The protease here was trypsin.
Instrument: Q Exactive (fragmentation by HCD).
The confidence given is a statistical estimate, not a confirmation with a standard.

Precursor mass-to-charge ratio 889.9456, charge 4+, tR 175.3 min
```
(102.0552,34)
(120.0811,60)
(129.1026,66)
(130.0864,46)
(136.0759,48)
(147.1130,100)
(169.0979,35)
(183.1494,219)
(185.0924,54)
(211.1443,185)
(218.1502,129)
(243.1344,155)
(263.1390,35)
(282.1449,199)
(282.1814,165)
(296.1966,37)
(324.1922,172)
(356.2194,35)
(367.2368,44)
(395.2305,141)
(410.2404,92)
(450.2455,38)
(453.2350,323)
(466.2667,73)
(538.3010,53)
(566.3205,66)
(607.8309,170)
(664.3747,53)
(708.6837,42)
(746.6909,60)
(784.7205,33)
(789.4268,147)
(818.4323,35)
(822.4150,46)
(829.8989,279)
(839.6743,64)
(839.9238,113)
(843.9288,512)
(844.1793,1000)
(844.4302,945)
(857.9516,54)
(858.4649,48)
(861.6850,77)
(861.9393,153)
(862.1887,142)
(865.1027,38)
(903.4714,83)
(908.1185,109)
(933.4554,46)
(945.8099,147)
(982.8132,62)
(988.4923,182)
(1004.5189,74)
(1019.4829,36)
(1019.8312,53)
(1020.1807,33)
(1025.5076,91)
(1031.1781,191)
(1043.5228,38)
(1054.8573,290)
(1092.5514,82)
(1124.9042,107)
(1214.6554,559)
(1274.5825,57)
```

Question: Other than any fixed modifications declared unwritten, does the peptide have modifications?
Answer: Yes, it bears acetylation on the N-terminus.

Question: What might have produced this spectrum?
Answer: (ac)-AAPLAQQLEELLNPRPDLRDPEDDAEEATVAK (0.99)

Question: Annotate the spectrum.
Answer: 102.0552: imm E, 129.1026: y1-H2O, 130.0864: y1-NH3, 147.1130: y1, 185.0924: b2, 218.1502: y2, 282.1449: b3, 282.1814: internal-APL, 356.2194: internal-ELL, 367.2368: a4, 395.2305: b4, 410.2404: internal-PLAQ, 466.2667: b5, 538.3010: internal-PLAQQ, 708.6837: y19+++, 746.6909: y20+++, 818.4323: y8, 829.8989: y15++, 843.9288: y30++++, 844.1793: y30++++ M+1, 844.4302: y30++++ M+2, 861.6850: y31++++, 861.9393: y31++++ M+1, 862.1887: y31++++ M+2, 865.1027: y23+++, 908.1185: y24+++, 933.4554: y9, 945.8099: y25+++, 988.4923: y26+++, 1031.1781: y27+++, 1054.8573: y28+++, 1092.5514: y29+++, 1124.9042: y30+++, 1274.5825: y12